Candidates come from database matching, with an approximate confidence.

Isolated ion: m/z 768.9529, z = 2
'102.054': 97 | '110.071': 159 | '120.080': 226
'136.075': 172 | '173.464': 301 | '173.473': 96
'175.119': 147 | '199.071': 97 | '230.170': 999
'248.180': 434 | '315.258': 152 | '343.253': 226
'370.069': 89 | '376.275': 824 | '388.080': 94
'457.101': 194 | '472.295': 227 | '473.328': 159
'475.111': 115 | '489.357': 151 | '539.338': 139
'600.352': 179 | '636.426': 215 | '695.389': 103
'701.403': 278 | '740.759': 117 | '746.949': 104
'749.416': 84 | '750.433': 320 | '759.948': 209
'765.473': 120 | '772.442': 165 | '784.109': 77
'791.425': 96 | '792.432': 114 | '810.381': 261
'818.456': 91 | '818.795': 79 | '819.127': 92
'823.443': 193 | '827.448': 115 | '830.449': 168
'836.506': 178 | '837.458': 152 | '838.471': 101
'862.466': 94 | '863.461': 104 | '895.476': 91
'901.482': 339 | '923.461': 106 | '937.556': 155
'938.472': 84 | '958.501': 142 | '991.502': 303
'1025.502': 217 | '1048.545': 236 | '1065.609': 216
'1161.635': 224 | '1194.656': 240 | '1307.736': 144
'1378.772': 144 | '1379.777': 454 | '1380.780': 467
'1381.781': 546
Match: (+229.16)-LEQTAEFLK(+229.16)
Conf.: 0.99
Modifications: a TMT 6/10/11-plex tag on the N-terminus and a TMT 6/10/11-plex tag on K9
Elemental formula: C65[13C]8H119N13[15N]2O20
Precursor mass error: -3.4 ppm
Intensity explained: 43%
Source protein: DUF155 domain-containing protein (CTHT_0058980, G0SD01)
Neutral mass: 1535.891 Da
Assigned peaks: 102.054: Imm-E | 120.080: Imm-F | 230.170: cleaved tag | 315.258: a1 | 343.253: b1 | 376.275: y1 | 472.295: b2 | 489.357: y2 | 600.352: b3 | 636.426: y3 | 701.403: b4 | 759.948: parent-H2O²⁺ | 765.473: y4 | 772.442: b5 | 836.506: y5 | 901.482: b6 | 937.556: y6 | 1048.545: b7 | 1065.609: y7 | 1161.635: b8 | 1194.656: y8

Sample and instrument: Sample from Thermochaetoides thermophila. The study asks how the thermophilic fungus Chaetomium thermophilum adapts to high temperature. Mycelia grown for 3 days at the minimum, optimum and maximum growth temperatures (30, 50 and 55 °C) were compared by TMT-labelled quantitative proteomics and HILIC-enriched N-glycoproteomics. Experimental condition: strain: CGMCC 3.17990; material: mycelium; medium: CCM medium; time: 3 days growth; temperature: 30, 50 and 55 °C mixed in one TMT set; fraction: 3. Proteins were cut into peptides with trypsin. How were the spectra acquired? On Q Exactive Plus, using HCD.